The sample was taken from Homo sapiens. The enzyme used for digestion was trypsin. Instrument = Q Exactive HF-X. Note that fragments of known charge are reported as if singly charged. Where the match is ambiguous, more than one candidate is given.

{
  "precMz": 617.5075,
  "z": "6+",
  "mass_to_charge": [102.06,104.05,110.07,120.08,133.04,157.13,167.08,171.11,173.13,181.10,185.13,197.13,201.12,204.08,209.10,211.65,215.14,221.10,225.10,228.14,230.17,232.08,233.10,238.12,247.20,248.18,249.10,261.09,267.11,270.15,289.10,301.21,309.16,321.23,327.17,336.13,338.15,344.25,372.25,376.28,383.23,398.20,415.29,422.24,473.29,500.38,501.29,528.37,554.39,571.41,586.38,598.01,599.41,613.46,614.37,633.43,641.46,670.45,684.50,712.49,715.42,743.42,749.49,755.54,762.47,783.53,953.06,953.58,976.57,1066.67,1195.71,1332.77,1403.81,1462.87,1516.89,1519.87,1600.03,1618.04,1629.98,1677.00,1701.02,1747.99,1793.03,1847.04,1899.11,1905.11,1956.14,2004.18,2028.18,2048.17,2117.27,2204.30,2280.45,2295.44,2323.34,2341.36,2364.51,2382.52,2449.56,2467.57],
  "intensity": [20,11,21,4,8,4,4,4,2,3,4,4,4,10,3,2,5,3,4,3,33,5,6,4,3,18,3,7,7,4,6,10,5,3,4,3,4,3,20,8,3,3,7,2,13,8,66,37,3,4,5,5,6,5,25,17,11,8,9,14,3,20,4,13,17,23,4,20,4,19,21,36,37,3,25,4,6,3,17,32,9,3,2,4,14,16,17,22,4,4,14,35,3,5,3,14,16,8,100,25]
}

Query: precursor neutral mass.
3699.001 Da. Working: subtract the proton mass 1.00728 from the m/z, then multiply by 6.

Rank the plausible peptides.
[TMT6plex]-AAELEMELNEHSLVIDTLK[TMT6plex]EVDETRK[TMT6plex] [99%]

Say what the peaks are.
376.28	y1
633.43	y3
762.47	y4
976.57	y6
1462.87	y8
1677.00	y10
598.01	y11³⁺
1905.11	y12
953.06	y12²⁺
2004.18	y13
2117.27	y14
2204.30	y15
2341.36	y16
301.21	b1
372.25	b2
501.29	b3
614.37	b4
743.42	b5
2323.34	y16-H2O
344.25	a2
473.29	a3
586.38	a4
715.42	a5
102.06	imm E
104.05	imm M
110.07	imm H
230.17	intact tag

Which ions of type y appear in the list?
y1, y3, y4, y6, y8, y10, y11, y12, y13, y14, y15 and y16.